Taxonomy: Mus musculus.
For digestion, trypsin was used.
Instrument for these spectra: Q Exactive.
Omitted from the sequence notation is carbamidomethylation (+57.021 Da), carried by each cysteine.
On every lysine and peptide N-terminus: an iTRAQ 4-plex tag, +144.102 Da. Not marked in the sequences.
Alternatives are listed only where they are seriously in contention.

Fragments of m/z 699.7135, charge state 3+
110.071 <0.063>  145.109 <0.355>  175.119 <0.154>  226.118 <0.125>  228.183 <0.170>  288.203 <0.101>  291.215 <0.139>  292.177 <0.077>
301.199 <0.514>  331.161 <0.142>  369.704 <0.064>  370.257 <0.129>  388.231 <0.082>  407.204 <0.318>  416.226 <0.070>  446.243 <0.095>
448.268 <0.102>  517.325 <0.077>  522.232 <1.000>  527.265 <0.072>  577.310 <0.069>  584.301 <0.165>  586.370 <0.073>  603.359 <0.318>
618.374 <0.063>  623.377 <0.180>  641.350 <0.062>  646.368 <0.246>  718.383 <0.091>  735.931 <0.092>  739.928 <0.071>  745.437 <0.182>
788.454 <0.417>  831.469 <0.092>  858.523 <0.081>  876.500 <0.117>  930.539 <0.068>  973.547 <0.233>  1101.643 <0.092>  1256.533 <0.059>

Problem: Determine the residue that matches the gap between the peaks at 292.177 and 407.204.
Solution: Taking the difference yields 115.027, in agreement with aspartate (D), residue mass 115.027.

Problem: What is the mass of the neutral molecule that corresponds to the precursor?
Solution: From (m/z − 1.00728) × 3 we get 2096.119 Da.

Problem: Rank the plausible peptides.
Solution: FDDPKFEVIDKPQS (99%)

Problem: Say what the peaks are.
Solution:
145.109,whole tag
226.118,internal PQ
292.177,b1
331.161,y3
370.257,internal PK
388.231,internal DK
407.204,b2
446.243,b5++
517.325,internal PKF
522.232,b3
584.301,b7++
603.359,y4
646.368,internal PKFE
718.383,y5
739.928,y10++
745.437,internal PKFEV
788.454,y11++
831.469,y6
858.523,internal PKFEVI
930.539,y7